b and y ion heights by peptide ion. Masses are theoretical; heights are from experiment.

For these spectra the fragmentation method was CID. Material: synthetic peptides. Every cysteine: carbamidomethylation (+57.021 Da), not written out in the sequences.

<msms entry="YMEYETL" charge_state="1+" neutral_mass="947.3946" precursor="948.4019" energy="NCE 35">
<ions>
<pt mass="295.111" y="30" annotation="b2+"/>
<pt mass="424.154" y="210" annotation="b3+"/>
<pt mass="525.255" y="130" annotation="y4+"/>
<pt mass="587.217" y="270" annotation="b4+"/>
<pt mass="654.298" y="180" annotation="y5+"/>
<pt mass="716.260" y="909" annotation="b5+"/>
<pt mass="785.339" y="20" annotation="y6+"/>
<pt mass="817.307" y="999" annotation="b6+"/>
</ions>
</msms>

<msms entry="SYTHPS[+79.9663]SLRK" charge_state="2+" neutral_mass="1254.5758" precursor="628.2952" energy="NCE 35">
<ions>
<pt mass="251.103" y="40" annotation="b2+"/>
<pt mass="303.214" y="50" annotation="y2+"/>
<pt mass="335.668" y="20" annotation="y5++"/>
<pt mass="352.150" y="80" annotation="b3+"/>
<pt mass="377.134" y="30" annotation="b6++"/>
<pt mass="384.194" y="50" annotation="y6++"/>
<pt mass="416.298" y="40" annotation="y3+"/>
<pt mass="420.650" y="10" annotation="b7++"/>
<pt mass="452.724" y="150" annotation="y7++"/>
<pt mass="477.192" y="60" annotation="b8++"/>
<pt mass="489.209" y="999" annotation="b4+"/>
<pt mass="503.330" y="490" annotation="y4+"/>
<pt mass="555.242" y="659" annotation="b9++"/>
<pt mass="584.779" y="170" annotation="y9++"/>
<pt mass="586.262" y="180" annotation="b5+"/>
<pt mass="670.328" y="440" annotation="y5+"/>
<pt mass="753.260" y="70" annotation="b6+"/>
<pt mass="767.381" y="739" annotation="y6+"/>
<pt mass="840.292" y="30" annotation="b7+"/>
<pt mass="904.440" y="70" annotation="y7+"/>
<pt mass="953.376" y="50" annotation="b8+"/>
<pt mass="1005.488" y="50" annotation="y8+"/>
<pt mass="1109.478" y="100" annotation="b9+"/>
</ions>
</msms>

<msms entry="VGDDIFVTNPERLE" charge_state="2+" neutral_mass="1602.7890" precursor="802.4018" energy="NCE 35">
<ions>
<pt mass="261.145" y="30" annotation="y2+"/>
<pt mass="387.151" y="30" annotation="b4+"/>
<pt mass="417.246" y="100" annotation="y3+"/>
<pt mass="500.235" y="60" annotation="b5+"/>
<pt mass="546.288" y="30" annotation="y4+"/>
<pt mass="609.330" y="10" annotation="y10++"/>
<pt mass="643.341" y="999" annotation="y5+"/>
<pt mass="647.304" y="110" annotation="b6+"/>
<pt mass="666.843" y="20" annotation="y11++"/>
<pt mass="672.333" y="410" annotation="b12++"/>
<pt mass="724.357" y="20" annotation="y12++"/>
<pt mass="728.875" y="430" annotation="b13++"/>
<pt mass="746.372" y="260" annotation="b7+"/>
<pt mass="752.868" y="20" annotation="y13++"/>
<pt mass="757.384" y="300" annotation="y6+"/>
<pt mass="847.420" y="60" annotation="b8+"/>
<pt mass="858.432" y="639" annotation="y7+"/>
<pt mass="957.500" y="220" annotation="y8+"/>
<pt mass="961.463" y="330" annotation="b9+"/>
<pt mass="1058.515" y="20" annotation="b10+"/>
<pt mass="1104.568" y="140" annotation="y9+"/>
<pt mass="1187.558" y="50" annotation="b11+"/>
<pt mass="1343.659" y="100" annotation="b12+"/>
<pt mass="1456.743" y="10" annotation="b13+"/>
</ions>
</msms>